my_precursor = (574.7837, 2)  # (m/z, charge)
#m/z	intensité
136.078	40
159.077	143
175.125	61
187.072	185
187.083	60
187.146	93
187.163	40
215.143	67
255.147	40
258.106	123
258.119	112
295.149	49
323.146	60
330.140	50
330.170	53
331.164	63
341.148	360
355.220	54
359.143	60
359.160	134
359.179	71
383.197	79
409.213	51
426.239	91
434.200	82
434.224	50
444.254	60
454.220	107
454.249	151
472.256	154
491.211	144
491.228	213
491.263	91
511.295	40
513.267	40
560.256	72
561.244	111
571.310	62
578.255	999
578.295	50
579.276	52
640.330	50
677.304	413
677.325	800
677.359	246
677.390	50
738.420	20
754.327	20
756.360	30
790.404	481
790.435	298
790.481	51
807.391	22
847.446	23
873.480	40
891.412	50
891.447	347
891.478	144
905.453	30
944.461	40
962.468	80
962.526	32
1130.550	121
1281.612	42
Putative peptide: DAATLVSGSGDR
ID confidence: 99%
Alternatives: nothing close
Modifications: none; Chemical formula: C45H77N15O20; Calculated monoisotopic mass: 1147.5469 Da; Precursor mass error: +5.1 ppm; Share of listed intensity explained: 62%; Backbone bonds with an ion: 8 of 11; Species: Zea mays; Precursor neutral mass: 1147.553 Da
Fragment matches: y1 +R = 175.13 | y4 +SGD = 434.20 | y5 +G = 491.23 | y6 +S = 578.26 | y7 +V = 677.33 | y8 +L = 790.40 | y9 +T = 891.45 | y10 +A = 962.47 | b2 +DA = 187.07 | b3 +A = 258.11 | b4 +T = 359.16 | b5 +L = 472.26 | b6 +V = 571.31 | y3-NH3 = 330.14 | y6-H2O = 560.26 | y6-NH3 = 561.24 | y7-H2O++ = 330.17 | y10-H2O = 944.46 | b4-H2O = 341.15 | b5-H2O = 454.22 | b7-H2O = 640.33 | a2 = 159.08 | a4 = 331.16 | a5 = 444.25 | internal TL-CO = 187.15 | internal TL = 215.14

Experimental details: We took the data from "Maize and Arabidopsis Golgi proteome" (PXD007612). Organisms in this study: Arabidopsis thaliana and Zea mays. Sucrose-gradient flotation centrifugation of membranes, optional free-flow electrophoresis fractionation, acetone precipitation, overnight trypsin digestion; nanoLC on C18 ChromXP trap and analytical columns (120 min) coupled to a TripleTOF 5600 plus. Enzyme: trypsin. Acquisition instrument: TripleTOF 5600.